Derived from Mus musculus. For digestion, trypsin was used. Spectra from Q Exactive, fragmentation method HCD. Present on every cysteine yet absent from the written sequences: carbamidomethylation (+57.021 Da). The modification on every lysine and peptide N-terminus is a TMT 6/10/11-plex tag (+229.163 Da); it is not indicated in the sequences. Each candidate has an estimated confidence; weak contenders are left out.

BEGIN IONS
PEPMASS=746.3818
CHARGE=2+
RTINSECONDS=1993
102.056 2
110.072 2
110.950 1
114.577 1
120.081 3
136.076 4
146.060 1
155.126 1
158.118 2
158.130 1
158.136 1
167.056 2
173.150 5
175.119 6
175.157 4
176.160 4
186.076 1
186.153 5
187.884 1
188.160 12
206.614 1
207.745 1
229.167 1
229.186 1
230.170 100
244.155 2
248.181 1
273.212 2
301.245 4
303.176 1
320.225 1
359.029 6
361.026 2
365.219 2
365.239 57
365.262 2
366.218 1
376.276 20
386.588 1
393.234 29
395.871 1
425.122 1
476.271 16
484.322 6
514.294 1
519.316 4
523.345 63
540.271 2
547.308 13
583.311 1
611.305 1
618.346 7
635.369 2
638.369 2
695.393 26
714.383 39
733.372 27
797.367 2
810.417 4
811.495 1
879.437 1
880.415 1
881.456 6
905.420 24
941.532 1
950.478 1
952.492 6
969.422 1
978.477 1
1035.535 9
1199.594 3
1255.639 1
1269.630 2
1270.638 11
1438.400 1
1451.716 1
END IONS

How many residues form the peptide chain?
It contains 9 residues.

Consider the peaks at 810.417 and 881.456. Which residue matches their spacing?
Between the peaks lies a gap of 71.039, matching alanine (A), for which the residue mass is 71.037.

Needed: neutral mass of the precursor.
1490.749 Da, obtained as 2 × (m/z − 1.00728).

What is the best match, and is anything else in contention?
YM[Oxidation]AADGDFK
Match probability: 99%

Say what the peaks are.
  120.081 imm(F)
  136.076 imm(Y)
  230.170 intact tag
  365.239 a(1)
  376.276 y(1)
  393.234 b(1)
  476.271 b(2)-CH4SO
  523.345 y(2)
  540.271 b(2)
  547.308 b(3)-CH4SO
  583.311 a(3)
  611.305 b(3)
  618.346 b(4)-CH4SO
  638.369 y(3)
  695.393 y(4)
  714.383 prec-CH4SO 2+
  733.372 b(5)-CH4SO
  797.367 b(5)
  810.417 y(5)
  881.456 y(6)
  905.420 b(7)-CH4SO
  952.492 y(7)
  969.422 b(7)
  1035.535 y(8)-CH4SO